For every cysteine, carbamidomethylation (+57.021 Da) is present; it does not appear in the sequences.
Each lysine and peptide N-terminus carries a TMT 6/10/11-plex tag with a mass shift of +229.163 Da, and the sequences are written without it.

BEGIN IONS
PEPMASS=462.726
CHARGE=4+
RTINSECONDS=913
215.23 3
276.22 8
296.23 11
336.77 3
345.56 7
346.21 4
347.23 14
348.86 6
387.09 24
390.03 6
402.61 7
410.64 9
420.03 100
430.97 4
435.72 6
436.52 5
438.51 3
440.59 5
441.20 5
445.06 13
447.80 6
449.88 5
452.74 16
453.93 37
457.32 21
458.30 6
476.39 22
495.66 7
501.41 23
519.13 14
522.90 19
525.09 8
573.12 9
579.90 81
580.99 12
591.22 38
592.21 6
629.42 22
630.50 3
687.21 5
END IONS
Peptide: HHENEPANVDEATR, probability 0.99
Modifications: only the fixed ones | Molecular formula: C73[13C]4H119N24[15N]O28 | Matched intensity: 61% | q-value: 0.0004 | Protein: Ribosomal biogenesis factor (Rbis, Q0VG62) | Organism: Mus musculus
Annotation: 276.22 y2, 296.23 y5^2+, 347.23 y3, 387.09 b8^3+, 420.03 b9^3+, 476.39 y4 or a2, 501.41 b11^3+, 522.90 b7^2+, 579.90 b8^2+, 591.22 y5, 592.21 y5 isotope, 629.42 b9^2+

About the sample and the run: The sample comes from Mus musculus. Protease for the digest: trypsin. Fragmentation mode: CID. Fragments were measured at unit resolution, so match them within 0.5 m/z.